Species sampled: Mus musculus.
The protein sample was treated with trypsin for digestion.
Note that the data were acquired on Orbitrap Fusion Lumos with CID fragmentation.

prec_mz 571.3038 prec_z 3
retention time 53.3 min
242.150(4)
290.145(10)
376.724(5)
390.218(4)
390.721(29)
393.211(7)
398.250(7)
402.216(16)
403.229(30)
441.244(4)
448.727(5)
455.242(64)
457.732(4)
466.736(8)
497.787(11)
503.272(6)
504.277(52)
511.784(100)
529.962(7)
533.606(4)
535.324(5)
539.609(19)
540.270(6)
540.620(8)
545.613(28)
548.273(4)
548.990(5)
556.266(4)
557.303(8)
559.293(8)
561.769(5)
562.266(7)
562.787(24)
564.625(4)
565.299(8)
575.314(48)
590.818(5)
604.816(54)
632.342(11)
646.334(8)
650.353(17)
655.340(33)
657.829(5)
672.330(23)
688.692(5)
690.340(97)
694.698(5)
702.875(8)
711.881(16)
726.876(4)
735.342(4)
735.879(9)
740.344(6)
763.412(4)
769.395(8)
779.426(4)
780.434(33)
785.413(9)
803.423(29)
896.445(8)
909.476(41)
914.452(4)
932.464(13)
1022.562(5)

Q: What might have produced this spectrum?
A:
1. LQRPEGVEIDATLDR (prob. 0.99)

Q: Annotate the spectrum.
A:
290.145	y2
403.229	y3
504.277	y4
575.314	y5
690.340	y6
803.423	y7
402.216	y7^2
932.464	y8
466.736	y8^2
657.829	y12^2
735.879	y13^2
533.606	y14^3
242.150	b2
398.250	b3
780.434	b7
390.721	b7^2
909.476	b8
455.242	b8^2
1022.562	b9
511.784	b9^2
604.816	b11^2
655.340	b12^2
711.881	b13^2
769.395	b14^2
557.303	y5-H2O
672.330	y6-H2O
785.413	y7-H2O
393.211	y7-H2O^2
914.452	y8-H2O
457.732	y8-H2O^2
726.876	y13-H2O^2
763.412	b7-NH3
503.272	b9-NH3^2
646.334	b12-H2O^2
702.875	b13-H2O^2
565.299	p-H2O^3